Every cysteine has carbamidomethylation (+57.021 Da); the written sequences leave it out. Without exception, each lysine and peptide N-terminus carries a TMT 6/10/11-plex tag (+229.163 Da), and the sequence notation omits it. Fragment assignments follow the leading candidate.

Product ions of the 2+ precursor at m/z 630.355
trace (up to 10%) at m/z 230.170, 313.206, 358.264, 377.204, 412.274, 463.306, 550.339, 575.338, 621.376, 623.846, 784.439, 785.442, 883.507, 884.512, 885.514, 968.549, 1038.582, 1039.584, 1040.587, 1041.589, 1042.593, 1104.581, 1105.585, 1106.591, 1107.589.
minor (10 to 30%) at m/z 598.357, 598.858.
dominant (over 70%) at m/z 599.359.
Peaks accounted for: y2 at 463.306 | y3 at 550.339 | y4 at 621.376 | y5 at 784.439 | y6 at 883.507 | b1 at 377.204 | y1-18 at 358.264 | b2-64 at 412.274 | b3-64 at 575.338 | prec-64(2+) at 598.357 | whole tag at 230.170 | prec-64(2+) iso1 at 598.858
Ranking:
- M[Oxidation]VYASSK | highly likely, 90%
PTMs: oxidation on M1; Elemental formula: C50[13C]8H96N10[15N]2O16S; Calculated monoisotopic mass: 1258.6997 Da; Bond coverage: 5 of 6; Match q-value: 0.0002; Protein: Cofilin (CTHT_0006070, G0RYB2); Residues: 111-117; Organism: Chaetomium thermophilum; Observed mass: 1258.695 Da

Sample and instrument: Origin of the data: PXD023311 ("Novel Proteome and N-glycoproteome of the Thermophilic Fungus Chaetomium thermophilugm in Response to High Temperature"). Taxonomy: Thermochaetoides thermophila. Sample conditions: strain: CGMCC 3.17990; material: mycelium; medium: CCM medium; time: 3 days growth; temperature: 30, 50 and 55 °C mixed in one TMT set; fraction: 14. Proteolysis was carried out with trypsin. The measurements used Q Exactive Plus as the mass spectrometer and HCD for fragmentation.